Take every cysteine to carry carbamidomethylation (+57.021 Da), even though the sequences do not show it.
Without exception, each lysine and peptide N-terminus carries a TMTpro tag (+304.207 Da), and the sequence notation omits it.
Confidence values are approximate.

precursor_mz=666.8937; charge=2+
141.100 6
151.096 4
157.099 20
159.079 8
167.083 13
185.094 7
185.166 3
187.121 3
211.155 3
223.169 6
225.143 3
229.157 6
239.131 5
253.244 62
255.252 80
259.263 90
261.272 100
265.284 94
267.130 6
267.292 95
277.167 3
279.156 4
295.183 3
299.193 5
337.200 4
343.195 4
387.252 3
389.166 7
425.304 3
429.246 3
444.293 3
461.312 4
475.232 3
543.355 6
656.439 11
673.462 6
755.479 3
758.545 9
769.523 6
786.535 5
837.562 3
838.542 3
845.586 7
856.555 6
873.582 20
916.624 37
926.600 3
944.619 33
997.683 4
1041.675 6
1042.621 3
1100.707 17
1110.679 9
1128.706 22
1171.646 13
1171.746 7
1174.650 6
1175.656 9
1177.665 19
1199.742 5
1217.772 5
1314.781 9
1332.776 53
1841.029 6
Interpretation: RVIISAPSAD
Reliability: 65%
Could also be: RVILSAPSAD (25%)
Leucine and isoleucine cannot be told apart here.
Neutral mass: 1331.773 Da
Annotation (best match): 1332.78 -> parent, 916.62 -> a6, 944.62 -> b6, 1128.71 -> b8, 873.58 -> b5, 1100.71 -> a8, 656.44 -> b3-NH3, 1171.75 -> a9, 389.17 -> y4, 845.59 -> a5, 1041.68 -> b7, 856.56 -> b5-NH3, 543.36 -> b2-NH3, 769.52 -> b4-NH3, 673.46 -> b3, 1199.74 -> b9, 461.31 -> b1, 926.60 -> b6-H2O

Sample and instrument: Sample from Cricetulus griseus. Proteins were digested with trypsin. Acquisition was done on timsTOF Pro.